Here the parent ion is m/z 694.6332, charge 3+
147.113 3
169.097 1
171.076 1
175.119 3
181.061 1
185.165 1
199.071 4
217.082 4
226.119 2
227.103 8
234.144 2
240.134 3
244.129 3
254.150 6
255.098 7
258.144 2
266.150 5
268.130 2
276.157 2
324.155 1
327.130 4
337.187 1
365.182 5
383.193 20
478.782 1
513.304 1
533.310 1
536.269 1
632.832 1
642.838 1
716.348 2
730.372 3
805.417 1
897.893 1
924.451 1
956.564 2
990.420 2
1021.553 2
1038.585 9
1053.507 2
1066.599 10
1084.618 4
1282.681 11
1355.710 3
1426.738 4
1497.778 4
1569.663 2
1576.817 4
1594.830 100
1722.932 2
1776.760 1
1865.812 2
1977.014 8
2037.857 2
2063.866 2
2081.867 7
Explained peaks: 147.113 is y(1) +K, 276.157 is y(2) +E, 1569.663 is y(13), 897.893 is y(15) 2+ +PQ, 1865.812 is y(16) +A, 217.082 is b(2) +TD, 990.420 is b(9), 258.144 is y(2)-H2O, 1776.760 is y(15)-H2O, 199.071 is b(2)-H2O
Top candidate: TDAPQPDVKDEEGKEEEK, carrying a calcium ion in place of two protons (+37.947 Da) at an undetermined site
Reliability: 40%
Neutral mass: 2080.878 Da

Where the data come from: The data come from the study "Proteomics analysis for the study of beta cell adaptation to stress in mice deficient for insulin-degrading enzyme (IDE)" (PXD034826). Source species: Mus musculus. Islets (~100 per mouse) lysed in RIPA, ethanol-precipitated, reduced/alkylated (TCEP/CAA), trypsin digested; nanoLC on 50 cm C18 column, 180 min gradient, Q Exactive Plus, top-10 data-dependent HCD, triplicate injections. Conditions of this sample: strain: NOD; material: pancreatic islets. Enzyme: trypsin. Peaks come from MaxQuant's processed lists, in which most multiply charged fragments are given as 1+.